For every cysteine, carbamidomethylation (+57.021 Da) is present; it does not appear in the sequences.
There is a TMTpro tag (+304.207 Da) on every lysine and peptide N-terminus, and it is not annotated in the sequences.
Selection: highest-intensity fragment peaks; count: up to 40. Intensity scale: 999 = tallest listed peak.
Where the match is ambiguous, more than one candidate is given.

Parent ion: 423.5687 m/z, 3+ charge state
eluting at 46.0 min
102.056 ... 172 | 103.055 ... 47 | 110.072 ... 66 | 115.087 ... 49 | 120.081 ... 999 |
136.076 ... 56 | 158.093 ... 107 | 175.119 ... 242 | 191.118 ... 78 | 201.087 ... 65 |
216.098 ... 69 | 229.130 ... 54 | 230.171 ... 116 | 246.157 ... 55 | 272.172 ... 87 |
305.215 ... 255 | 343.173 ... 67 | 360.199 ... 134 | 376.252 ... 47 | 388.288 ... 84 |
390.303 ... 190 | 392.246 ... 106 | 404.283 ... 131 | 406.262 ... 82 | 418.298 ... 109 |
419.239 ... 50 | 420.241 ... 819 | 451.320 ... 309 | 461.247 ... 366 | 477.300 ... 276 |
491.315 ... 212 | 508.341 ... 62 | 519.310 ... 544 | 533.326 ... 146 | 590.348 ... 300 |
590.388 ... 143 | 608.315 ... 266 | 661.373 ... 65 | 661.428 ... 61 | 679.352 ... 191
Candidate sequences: {"DVAAFTNAR": 0.99}
Modifications: only the fixed ones | Molecular formula: C49[13C]7H90N14[15N]2O17 | Mass error: -0.2 ppm | Backbone bonds with an ion: 8 of 8 | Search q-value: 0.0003
Labelled peaks:
120.081,Imm-F
158.093,y1-NH3
175.119,y1
216.098,int(TN)
229.130,y2-NH3
246.157,y2
305.215,intact tag
343.173,y3-NH3
360.199,y3
392.246,a1
420.241,b1
461.247,y4
491.315,a2
519.310,b2
590.348,b3
608.315,y5
679.352,y6

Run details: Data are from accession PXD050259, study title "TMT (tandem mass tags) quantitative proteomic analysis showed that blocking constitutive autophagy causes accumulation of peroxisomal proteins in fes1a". The sample was sourced from Arabidopsis thaliana. Experimental condition: material: seedlings; medium: MS solid medium. Proteins were digested with trypsin. Instrument: Q Exactive HF (fragmentation by HCD).